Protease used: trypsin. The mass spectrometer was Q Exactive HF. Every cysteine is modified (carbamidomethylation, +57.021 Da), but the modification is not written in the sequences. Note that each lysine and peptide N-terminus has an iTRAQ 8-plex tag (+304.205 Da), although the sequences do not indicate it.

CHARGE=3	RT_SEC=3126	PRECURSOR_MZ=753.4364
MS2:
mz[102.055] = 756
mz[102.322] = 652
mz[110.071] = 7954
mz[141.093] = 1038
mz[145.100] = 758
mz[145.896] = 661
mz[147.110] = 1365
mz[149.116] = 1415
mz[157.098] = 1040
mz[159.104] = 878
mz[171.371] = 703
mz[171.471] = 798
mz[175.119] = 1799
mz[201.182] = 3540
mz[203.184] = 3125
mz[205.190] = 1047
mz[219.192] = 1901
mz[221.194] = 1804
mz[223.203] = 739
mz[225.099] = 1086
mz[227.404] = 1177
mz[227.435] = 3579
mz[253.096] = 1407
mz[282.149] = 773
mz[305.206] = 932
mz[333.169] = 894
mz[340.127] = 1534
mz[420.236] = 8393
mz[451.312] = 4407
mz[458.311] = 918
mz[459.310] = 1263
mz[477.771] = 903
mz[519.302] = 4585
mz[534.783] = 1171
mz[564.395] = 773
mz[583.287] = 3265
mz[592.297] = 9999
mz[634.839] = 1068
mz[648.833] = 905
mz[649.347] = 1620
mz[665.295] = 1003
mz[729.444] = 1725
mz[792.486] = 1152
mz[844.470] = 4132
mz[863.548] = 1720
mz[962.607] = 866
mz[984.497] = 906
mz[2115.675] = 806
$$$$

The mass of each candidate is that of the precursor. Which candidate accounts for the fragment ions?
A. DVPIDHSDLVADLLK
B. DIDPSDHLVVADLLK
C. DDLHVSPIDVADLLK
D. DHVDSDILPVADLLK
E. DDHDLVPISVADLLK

DVPIDHSDLVADLLK, choice A.

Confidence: good, 90%
Peak identities: 110.071: immonium H; 225.099: int(HS); 420.236: b1; 451.312: y1; 519.302: b2; 534.783: b7^2; 564.395: y2; 583.287: b8-H2O^2; 592.297: b8^2; 648.833: b9^2; 729.444: b4; 844.470: b5; 863.548: y5; 962.607: y6